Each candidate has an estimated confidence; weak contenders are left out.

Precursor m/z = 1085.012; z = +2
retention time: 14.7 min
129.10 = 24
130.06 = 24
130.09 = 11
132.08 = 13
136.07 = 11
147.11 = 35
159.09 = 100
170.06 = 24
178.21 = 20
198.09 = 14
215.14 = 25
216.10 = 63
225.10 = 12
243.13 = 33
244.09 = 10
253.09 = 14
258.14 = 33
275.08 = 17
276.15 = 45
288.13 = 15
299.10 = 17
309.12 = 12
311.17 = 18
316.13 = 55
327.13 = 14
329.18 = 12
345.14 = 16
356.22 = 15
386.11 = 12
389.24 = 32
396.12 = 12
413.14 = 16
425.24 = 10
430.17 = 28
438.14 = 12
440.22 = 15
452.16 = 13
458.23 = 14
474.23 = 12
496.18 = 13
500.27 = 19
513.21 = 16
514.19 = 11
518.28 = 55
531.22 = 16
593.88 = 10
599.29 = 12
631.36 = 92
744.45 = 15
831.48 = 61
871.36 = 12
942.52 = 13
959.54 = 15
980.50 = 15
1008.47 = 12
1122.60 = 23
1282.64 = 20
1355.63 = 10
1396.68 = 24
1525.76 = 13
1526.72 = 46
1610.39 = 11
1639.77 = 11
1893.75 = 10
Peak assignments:
immonium W 159.09
y(5) 631.36
int(NT) 216.10
y(7) 831.48
b(2) 316.13
y(4) 518.28
y(2) 276.15
y(1) 147.11
int(LE) 243.13
y(2)-H2O 258.14
y(3) 389.24
b(3) 430.17
int(TL) 215.14
y(11) 1396.68
y(1)-H2O 129.10
y(9) 1122.60
y(10) 1282.64
y(4)-H2O 500.27
int(NTL-H2O) 311.17
int(NC(+57.02)) 275.08
b(4)-H2O 513.21
int(ENT) 345.14
b(3)-NH3 413.14
b(4) 531.22
int(ILE) 356.22
y(6) 744.45
a(2) 288.13
y(8) 959.54
int(NT-H2O) 198.09
int(ENT-H2O) 327.13
y(8)-NH3 942.52
int(NTL) 329.18
int(NC(+57.02)Y) 438.14
y(1)-NH3 130.09
b(4)-NH3 514.19
immonium Y 136.07
int(EN) 244.09
Candidate peptides:
1. WENTLENC(+57.02)YQSILELEK 99%
Chemical formula: C95H145N23O33S
Share of listed intensity explained: 72%
Bonds covered: 14 of 16
Residues the ladder does not order: W1-E2, L5-E6

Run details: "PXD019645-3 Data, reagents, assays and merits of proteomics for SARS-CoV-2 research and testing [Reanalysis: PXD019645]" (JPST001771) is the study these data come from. Recorded for this sample: material: cells. Protease: trypsin. The mass spectrometer used for acquisition was Orbitrap Fusion Lumos.